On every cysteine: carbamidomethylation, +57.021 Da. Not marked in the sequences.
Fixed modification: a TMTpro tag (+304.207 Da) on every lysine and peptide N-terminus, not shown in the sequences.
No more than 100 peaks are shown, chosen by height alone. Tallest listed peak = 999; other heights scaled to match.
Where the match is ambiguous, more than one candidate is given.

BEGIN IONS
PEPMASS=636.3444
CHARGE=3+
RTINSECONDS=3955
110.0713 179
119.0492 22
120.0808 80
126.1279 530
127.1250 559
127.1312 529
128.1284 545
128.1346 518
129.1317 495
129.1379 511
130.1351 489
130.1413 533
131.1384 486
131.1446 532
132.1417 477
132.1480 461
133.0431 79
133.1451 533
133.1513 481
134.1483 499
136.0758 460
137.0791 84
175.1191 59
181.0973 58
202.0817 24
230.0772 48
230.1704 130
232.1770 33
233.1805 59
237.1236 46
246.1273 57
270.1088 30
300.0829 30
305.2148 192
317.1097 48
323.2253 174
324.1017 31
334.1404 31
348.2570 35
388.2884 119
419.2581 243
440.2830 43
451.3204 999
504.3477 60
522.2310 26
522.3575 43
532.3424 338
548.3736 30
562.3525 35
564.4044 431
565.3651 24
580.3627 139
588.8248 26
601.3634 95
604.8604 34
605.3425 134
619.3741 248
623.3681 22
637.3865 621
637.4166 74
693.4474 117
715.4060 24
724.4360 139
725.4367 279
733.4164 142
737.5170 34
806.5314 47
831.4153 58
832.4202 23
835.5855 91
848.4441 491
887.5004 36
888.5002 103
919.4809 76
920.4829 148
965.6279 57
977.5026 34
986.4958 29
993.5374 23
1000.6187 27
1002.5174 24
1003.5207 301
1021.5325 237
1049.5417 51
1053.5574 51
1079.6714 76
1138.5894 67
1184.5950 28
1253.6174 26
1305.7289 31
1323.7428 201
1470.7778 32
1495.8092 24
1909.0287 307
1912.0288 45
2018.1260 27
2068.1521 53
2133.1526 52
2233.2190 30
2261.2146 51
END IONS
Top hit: NISNDATYCIK (prob. 99%)
Modified residues: only the fixed ones
Monoisotopic mass: 1906.0115 Da
Error: -0.1 ppm
Cleavages seen: 10 of 10
Taxon: Rattus norvegicus
Observed mass: 1906.011 Da
Order not shown by the fragments: none
Assignments: 451.3204 y1; 127.1250 reporter; 128.1284 reporter; 133.1451 reporter; 130.1413 reporter; 131.1446 reporter; 126.1279 reporter; 127.1312 reporter; 128.1346 reporter; 129.1379 reporter; 134.1483 reporter; 129.1317 reporter; 848.4441 b5; 130.1351 reporter; 131.1384 reporter; 133.1513 reporter; 132.1417 reporter; 132.1480 reporter; 136.0758 immonium Y; 564.4044 y2; 532.3424 b2; 619.3741 b3; 419.2581 b1; 305.2148 tag ion; 733.4164 b4; 724.4360 y3; 601.3634 b3-18; 137.0791 immonium Y isotope; 133.0431 immonium C(cam); 919.4809 b6; 504.3477 a2; 831.4153 b5-17; 317.1097 int. SND; 230.0772 int. ND; 887.5004 y4; 324.1017 int. YC; 202.0817 int. SN; 715.4060 b4-18; 1002.5174 b7-18; 832.4202 b5-17 isotope

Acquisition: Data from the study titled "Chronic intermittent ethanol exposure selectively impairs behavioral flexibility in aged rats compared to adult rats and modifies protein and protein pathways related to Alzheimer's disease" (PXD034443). Species: Rattus norvegicus. Sample conditions: material: hippocampus; time: young adult (8 weeks old at start); tmt mix: ethanol gavage and water gavage rats; fraction: 3. The protease used was trypsin. The mass spectrometer used for acquisition was Q Exactive HF.